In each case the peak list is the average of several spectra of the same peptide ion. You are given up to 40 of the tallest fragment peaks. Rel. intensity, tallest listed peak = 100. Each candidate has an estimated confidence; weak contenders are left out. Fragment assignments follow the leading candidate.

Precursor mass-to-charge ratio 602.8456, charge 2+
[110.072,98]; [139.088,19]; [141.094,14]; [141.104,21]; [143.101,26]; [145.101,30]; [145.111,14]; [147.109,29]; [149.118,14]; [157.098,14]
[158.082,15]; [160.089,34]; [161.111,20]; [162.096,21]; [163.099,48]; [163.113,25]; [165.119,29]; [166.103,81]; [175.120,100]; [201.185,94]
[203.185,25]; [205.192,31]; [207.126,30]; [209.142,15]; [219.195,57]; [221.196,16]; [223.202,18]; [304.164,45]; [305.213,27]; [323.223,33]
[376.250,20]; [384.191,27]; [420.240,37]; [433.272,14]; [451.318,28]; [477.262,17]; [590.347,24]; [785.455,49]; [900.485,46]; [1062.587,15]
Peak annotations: [(175.12, "y_1"), (304.16, "y_2"), (785.46, "y_7"), (420.24, "b_1"), (477.26, "b_2"), (590.35, "b_3"), (384.19, "y_3-NH3"), (305.21, "tag ion")]
Peptide: (+304.21)-DGIITPER [99%]
Mods: an iTRAQ 8-plex tag on the N-terminus; Calculated mass: 1203.6766 Da; Source protein: Exopolyphosphatase (ppx, P0AFL6); Protein positions: 234-241; Order taken from the database: I4-P6

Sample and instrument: Sample from Escherichia coli. Fragmentation = HCD.